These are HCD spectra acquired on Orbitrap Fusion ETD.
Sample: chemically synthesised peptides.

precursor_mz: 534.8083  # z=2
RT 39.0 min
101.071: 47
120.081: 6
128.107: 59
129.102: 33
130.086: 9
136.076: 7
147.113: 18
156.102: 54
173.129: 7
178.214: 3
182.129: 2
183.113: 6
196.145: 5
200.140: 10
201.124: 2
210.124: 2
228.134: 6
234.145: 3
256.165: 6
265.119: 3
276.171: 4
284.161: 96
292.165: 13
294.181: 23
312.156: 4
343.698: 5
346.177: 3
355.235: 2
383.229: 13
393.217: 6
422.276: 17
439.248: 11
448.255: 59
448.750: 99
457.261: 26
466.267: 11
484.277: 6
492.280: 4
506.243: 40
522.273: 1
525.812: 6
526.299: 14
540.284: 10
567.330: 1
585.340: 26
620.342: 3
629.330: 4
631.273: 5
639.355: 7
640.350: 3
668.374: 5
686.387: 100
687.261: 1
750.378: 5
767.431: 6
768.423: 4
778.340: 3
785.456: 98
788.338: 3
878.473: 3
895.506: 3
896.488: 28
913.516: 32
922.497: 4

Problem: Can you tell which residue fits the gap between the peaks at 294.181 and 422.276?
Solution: They sit 128.095 apart, and that matches lysine (K) (residue mass 128.095).

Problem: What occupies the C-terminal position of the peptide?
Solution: Lysine (K).

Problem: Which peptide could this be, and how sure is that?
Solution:
1. (ac)-LQVTYKFK | 0.90

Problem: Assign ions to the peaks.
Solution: imm. Q (101.071) | imm. F (120.081) | a1 (128.107) | y1-H2O (129.102) | y1-NH3 (130.086) | imm. Y (136.076) | y1 (147.113) | b1 (156.102) | internal-VT-CO (173.129) | internal-VT-H2O (183.113) | internal-QV-CO (200.140) | internal-VT (201.124) | internal-QV (228.134) | a2 (256.165) | internal-TY (265.119) | y2-H2O (276.171) | b2 (284.161) | internal-YK (292.165) | y2 (294.181) | y5++ (343.698) | a3 (355.235) | b3 (383.229) | y3 (422.276) | y7-H2O++ (448.255) | y7-NH3++ (448.750) | y7++ (457.261) | b4-H2O (466.267) | b4 (484.277) | internal-VTYK (492.280) | parent-NH3++ (526.299) | internal-TYKF (540.284) | y4-H2O (567.330) | y4 (585.340) | b5-H2O (629.330) | y5-H2O (668.374) | y5 (686.387) | y6-NH3 (768.423) | y6 (785.456) | y7-H2O (895.506) | y7-NH3 (896.488) | y7 (913.516) | b7 (922.497)

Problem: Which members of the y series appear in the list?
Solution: y1, y2, y3, y4, y5, y6 and y7.

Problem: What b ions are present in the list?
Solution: b1, b2, b3, b4 and b7.

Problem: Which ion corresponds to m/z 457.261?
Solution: m/z 457.261: y7++, the last 7 residues (QVTYKFK), charge 2+.